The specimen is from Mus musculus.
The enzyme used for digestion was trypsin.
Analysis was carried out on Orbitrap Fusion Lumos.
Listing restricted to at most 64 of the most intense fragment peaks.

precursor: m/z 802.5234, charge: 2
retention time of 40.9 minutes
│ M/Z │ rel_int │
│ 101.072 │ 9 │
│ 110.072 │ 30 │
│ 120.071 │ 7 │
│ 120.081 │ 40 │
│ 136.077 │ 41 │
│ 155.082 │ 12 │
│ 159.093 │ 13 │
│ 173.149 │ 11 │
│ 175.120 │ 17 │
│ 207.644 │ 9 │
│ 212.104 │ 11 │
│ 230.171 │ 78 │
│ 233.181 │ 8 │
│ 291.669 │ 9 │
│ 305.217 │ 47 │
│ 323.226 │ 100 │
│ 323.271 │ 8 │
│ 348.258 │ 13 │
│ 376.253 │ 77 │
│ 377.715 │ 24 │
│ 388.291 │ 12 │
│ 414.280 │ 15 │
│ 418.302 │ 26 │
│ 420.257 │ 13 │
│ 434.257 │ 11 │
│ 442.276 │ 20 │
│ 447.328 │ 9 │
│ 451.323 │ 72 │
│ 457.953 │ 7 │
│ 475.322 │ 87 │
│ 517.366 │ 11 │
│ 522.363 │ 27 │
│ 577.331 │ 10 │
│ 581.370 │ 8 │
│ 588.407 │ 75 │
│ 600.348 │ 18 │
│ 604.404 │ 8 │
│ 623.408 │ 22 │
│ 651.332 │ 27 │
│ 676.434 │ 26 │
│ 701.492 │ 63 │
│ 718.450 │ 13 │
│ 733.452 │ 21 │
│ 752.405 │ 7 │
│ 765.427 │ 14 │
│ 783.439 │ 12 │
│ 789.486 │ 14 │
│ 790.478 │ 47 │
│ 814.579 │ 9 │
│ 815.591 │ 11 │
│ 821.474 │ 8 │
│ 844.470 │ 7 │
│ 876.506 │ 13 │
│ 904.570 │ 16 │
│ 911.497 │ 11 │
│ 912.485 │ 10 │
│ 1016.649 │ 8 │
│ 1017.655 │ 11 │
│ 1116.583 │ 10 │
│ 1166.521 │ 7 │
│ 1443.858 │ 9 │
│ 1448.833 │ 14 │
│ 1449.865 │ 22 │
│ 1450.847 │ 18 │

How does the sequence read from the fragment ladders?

Neutral mass 1603.032 Da (precursor m/z 802.5234, 2+).

Stepping through the y ions from the C-terminus, beginning from water plus a proton (19.018):
y1 451.323: +432.305 = K(+304.21)
y3 676.434: +225.111 = a gap consistent with P + Q
y4 733.452: +57.018 = G
y5 790.478: +57.026 = G
y7 1016.649: +226.171 = a mass that would fit L/I + L/I
What remains between the final y ion and the whole peptide (MH+)? 587.39 = a gap, left open

b series, reading in from the N-terminus, initial value a proton (1.007):
b1 376.253: +375.246 = A with the terminal +304.21
b2 475.322: +99.069 = V
b3 588.407: +113.085 = L/I
b4 701.492: +113.085 = L/I
b5 814.579: +113.087 = L/I

The steps fix (+304.21)-AVLLLGG[225.111]K(+304.21), where a mass stands for residues that they leave open. Leu and Ile weigh the same, so both are written L.

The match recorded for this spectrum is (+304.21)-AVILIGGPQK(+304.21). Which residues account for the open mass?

225.111 = PQ (calculated 225.111)
Peptide mass: 1603.032 Da (calculated).

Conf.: confident
Peak labels: 451.323 -> y1 | 676.434 -> y3 | 733.452 -> y4 | 790.478 -> y5 | 1016.649 -> y7 | 376.253 -> b1 | 475.322 -> b2 | 588.407 -> b3 | 701.492 -> b4 | 814.579 -> b5 | 348.258 -> a1 | 447.328 -> a2 | 212.104 -> internal-GGP | 101.072 -> imm. Q | 305.217 -> cleaved tag